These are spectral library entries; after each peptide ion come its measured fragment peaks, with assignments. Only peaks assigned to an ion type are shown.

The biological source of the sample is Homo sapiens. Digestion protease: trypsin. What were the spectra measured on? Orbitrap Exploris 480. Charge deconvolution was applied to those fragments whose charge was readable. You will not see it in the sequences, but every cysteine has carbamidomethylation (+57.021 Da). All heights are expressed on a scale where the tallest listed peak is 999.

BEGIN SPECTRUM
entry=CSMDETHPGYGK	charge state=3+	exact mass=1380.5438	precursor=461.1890
Peak, m/z, I(rel), label
1, 110.0713, 999, imm H
2, 521.2715, 997, y5
3, 129.1022, 944, y1-H2O
4, 147.1130, 687, y1
5, 136.0756, 682, imm Y
6, 1003.4521, 484, y9
7, 130.0863, 402, y1-NH3
8, 133.0432, 393, a1
9, 220.0751, 292, a2
10, 1221.5284, 235, y11
11, 248.0694, 227, b2
12, 567.7499, 202, y10++
13, 658.3335, 187, y6
14, 870.4097, 181, y8-H2O
15, 380.1950, 172, y7++
END SPECTRUM
Posterior probability: 99%

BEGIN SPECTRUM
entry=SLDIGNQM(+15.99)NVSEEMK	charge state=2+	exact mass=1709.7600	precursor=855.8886
Peak, m/z, I(rel), label
1, 1282.5406, 999, y11
2, 316.1501, 958, b3
3, 201.1231, 506, b2
4, 623.2712, 450, y5
5, 173.1288, 374, a2
6, 698.3195, 226, y12++
7, 1218.5486, 226, y11-CH4SO
8, 983.4319, 193, y8
9, 836.3846, 189, y7
10, 278.1520, 169, y2
11, 1111.4675, 144, y9
12, 147.1131, 136, y1
13, 536.2343, 111, y4
14, 129.1027, 104, y1-H2O
15, 130.0875, 100, y1-NH3
16, 641.7780, 92, y11++
END SPECTRUM
Posterior probability: 99%

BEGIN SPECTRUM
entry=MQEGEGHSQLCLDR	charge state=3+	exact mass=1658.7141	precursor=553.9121
Peak, m/z, I(rel), label
1, 1511.6611, 999, y13-NH3
2, 1382.6102, 885, y12-H2O
3, 700.8136, 681, y12++
4, 636.2980, 431, y11++
5, 891.4309, 394, y7
6, 175.1187, 319, y1
7, 1085.5156, 288, y9
8, 110.0715, 278, imm H
9, 676.3456, 184, y5
10, 260.1064, 177, b2
11, 563.2623, 156, y4
12, 243.0803, 125, b2-NH3
13, 133.0441, 102, imm C(cam)
14, 804.4074, 102, y6
15, 627.7863, 90, y11-NH3++
16, 764.8515, 77, y13++
END SPECTRUM
Posterior probability: 99%

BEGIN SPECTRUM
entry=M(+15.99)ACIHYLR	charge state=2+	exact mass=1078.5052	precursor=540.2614
Peak, m/z, I(rel), label
1, 136.0757, 999, imm Y
2, 588.3232, 955, y4
3, 110.0713, 608, imm H
4, 175.1198, 476, y1
5, 861.4382, 462, y6
6, 701.4097, 289, y5
7, 451.2657, 256, y3
8, 191.0847, 255, a2
9, 133.0435, 248, imm C(cam)
10, 431.2241, 180, y6++
11, 155.0819, 175, b2-CH4SO
END SPECTRUM
Posterior probability: 99%